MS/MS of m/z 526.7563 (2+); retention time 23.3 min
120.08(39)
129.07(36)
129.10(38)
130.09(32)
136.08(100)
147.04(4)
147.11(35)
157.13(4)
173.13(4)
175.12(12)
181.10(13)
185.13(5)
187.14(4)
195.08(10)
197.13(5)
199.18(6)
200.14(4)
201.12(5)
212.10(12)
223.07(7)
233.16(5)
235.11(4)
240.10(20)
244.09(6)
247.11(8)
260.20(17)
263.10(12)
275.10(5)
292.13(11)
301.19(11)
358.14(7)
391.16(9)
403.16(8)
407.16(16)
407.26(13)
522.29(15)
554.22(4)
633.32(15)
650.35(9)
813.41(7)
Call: (-17.03)-QQYQDFIK (secure, 99%)
Modifications: cyclisation to pyroglutamate on the N-terminus
Molecular formula: C49H69N11O15
Monoisotopic mass: 1051.4975 Da
Error: +0.6 ppm
Bond coverage: 6 of 7
From protein: Hypothetical cytochrome protein (KSMBR1_0333, Q1Q4U6)
Location: 460-467
Protein's organism: Kuenenia stuttgartiensis
Interpreted peaks:
* 120.08 = immonium F
* 129.10 = y1-18
* 130.09 = y1-17
* 136.08 = immonium Y
* 147.11 = y1
* 212.10 = a2
* 223.07 = b2-17
* 235.11 = int DF-28
* 240.10 = b2
* 244.09 = int QD
* 260.20 = y2
* 263.10 = int DF
* 292.13 = int QY
* 391.16 = int QDF
* 403.16 = b3
* 407.16 = int YQD
* 407.26 = y3
* 522.29 = y4
* 554.22 = int YQDF
* 633.32 = y5-17
* 650.35 = y5
* 813.41 = y6

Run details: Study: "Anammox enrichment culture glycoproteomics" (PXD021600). The study covers Candidatus Kuenenia stuttgartensis and Candidatus Brocadia sapporoensis. The sample: material: enrichment culture biomass. Enzymatic digestion was performed using trypsin. MS/MS on Q Exactive, fragmentation by HCD.